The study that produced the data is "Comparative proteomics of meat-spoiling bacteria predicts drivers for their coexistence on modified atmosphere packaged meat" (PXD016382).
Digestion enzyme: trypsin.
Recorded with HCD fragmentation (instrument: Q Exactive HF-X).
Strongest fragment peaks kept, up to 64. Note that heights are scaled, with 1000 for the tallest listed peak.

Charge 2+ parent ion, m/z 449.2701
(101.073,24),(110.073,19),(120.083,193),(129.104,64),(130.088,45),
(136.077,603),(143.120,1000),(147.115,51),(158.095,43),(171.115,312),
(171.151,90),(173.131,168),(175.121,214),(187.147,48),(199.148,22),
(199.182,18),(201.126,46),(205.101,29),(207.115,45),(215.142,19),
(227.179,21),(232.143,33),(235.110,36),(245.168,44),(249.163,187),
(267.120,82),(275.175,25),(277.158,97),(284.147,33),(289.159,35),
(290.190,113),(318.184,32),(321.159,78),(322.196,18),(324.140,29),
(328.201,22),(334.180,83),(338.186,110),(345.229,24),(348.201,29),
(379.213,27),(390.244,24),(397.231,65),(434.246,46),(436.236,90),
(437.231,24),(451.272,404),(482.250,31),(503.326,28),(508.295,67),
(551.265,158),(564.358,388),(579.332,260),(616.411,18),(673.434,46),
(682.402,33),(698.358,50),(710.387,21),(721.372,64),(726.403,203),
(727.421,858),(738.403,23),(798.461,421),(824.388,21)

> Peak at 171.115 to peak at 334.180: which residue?
Delta = 163.065; match: tyrosine (Y) (residue mass 163.063).

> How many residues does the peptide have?
Residue count: 7.

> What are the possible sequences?
VAYLLYR (99%)

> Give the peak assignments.
m/z 136.08: imm Y
m/z 143.12: a2
m/z 158.10: y1-NH3
m/z 171.12: b2
m/z 175.12: y1
m/z 199.18: LL-CO internal
m/z 207.12: AY-CO internal
m/z 227.18: LL internal
m/z 235.11: AY internal
m/z 249.16: YL-CO internal
m/z 277.16: YL internal
m/z 321.16: y2-NH3
m/z 334.18: b3
m/z 338.19: y2
m/z 390.24: YLL internal
m/z 434.25: y3-NH3
m/z 451.27: y3
m/z 564.36: y4
m/z 727.42: y5
m/z 798.46: y6